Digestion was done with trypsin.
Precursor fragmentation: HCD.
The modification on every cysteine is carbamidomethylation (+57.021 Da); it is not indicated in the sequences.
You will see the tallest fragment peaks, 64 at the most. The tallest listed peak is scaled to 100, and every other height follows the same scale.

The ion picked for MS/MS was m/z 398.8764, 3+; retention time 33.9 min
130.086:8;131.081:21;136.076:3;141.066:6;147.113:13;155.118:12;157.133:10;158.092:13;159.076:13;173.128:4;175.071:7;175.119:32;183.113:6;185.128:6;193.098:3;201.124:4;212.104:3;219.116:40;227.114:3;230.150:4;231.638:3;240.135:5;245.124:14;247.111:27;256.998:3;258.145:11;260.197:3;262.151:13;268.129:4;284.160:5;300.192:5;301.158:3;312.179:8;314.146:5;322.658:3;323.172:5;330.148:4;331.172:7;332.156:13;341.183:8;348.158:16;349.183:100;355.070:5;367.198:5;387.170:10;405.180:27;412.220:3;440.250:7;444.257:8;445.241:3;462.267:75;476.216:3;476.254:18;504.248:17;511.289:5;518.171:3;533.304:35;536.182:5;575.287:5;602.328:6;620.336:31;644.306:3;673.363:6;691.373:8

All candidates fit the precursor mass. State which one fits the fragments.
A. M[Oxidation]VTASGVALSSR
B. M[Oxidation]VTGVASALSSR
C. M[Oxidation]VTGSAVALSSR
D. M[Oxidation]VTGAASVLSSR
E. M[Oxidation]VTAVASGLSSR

Option B. b and y ions matched: 8 for A, 13 for B, 9 for C, 9 for D and 7 for E.

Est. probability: 0.99
Labelled peaks:
internal-TG-28: 131.081
internal-TG-18: 141.066
internal-AL-28: 157.133
y1-17: 158.092
internal-TG: 159.076
internal-VT-28: 173.128
internal-SS: 175.071
y1: 175.119
b2-64: 183.113
internal-AL: 185.128
internal-VT: 201.124
a2: 219.116
y4(2+): 231.638
internal-VTG-18: 240.135
y2-17: 245.124
b2: 247.111
internal-VTG: 258.145
y2: 262.151
b3-64: 284.160
b3-18: 330.148
y3-18: 331.172
y3-17: 332.156
b4-64: 341.183
b3: 348.158
y3: 349.183
b4-18: 387.170
b4: 405.180
b5-64: 440.250
y4-18: 444.257
y4-17: 445.241
y4: 462.267
a5: 476.254
b5: 504.248
b6-64: 511.289
y5: 533.304
b6: 575.287
y6-18: 602.328
y6: 620.336
b7-18: 644.306
y7-18: 673.363
y7: 691.373